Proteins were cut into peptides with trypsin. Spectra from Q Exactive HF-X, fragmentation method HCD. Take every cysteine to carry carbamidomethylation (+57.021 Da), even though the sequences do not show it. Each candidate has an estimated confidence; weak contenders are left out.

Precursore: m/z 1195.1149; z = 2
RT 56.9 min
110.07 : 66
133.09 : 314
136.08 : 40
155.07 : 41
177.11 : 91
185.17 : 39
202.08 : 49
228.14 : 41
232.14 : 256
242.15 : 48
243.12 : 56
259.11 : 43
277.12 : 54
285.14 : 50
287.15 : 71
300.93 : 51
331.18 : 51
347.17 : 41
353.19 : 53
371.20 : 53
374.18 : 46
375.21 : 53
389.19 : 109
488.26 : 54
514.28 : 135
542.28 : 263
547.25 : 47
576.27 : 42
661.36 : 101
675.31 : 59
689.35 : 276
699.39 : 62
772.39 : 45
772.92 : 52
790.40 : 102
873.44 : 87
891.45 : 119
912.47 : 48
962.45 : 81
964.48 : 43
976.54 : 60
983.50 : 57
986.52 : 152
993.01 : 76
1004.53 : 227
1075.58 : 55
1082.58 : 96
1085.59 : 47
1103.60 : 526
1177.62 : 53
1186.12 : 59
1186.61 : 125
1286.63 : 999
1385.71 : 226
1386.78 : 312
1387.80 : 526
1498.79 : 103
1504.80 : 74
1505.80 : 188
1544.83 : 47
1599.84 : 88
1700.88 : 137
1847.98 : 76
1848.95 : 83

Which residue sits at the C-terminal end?
Residue: arginine (R).

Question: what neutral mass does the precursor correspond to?
It comes to 2388.215 Da, via (m/z − 1.00728) × 2.

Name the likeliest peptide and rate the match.
IGAYHFTTLVPNLGMVQAEDGR (99%)

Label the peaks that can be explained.
110.07 -> imm H, 136.08 -> imm Y, 228.14 -> internal-NL, 232.14 -> y2, 242.15 -> b3, 285.14 -> internal-HF, 347.17 -> y3, 514.28 -> a5, 542.28 -> b5, 547.25 -> y5, 675.31 -> y6, 689.35 -> b6, 772.39 -> b7-H2O, 790.40 -> b7, 873.44 -> b8-H2O, 891.45 -> b8, 962.45 -> y9, 976.54 -> a9, 986.52 -> b9-H2O, 993.01 -> y18++, 1004.53 -> b9, 1085.59 -> b10-H2O, 1103.60 -> b10, 1186.12 -> prec-H2O++, 1186.61 -> prec-NH3++, 1286.63 -> y12, 1385.71 -> y13, 1498.79 -> y14, 1599.84 -> y15, 1700.88 -> y16

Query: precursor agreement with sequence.
m/z calculated: 1195.1021. Resulting error: +10.7 ppm.

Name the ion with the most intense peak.
Assignment for m/z 1286.63: y12, i.e. the last 12 residues (PNLGMVQAEDGR), charge 1+.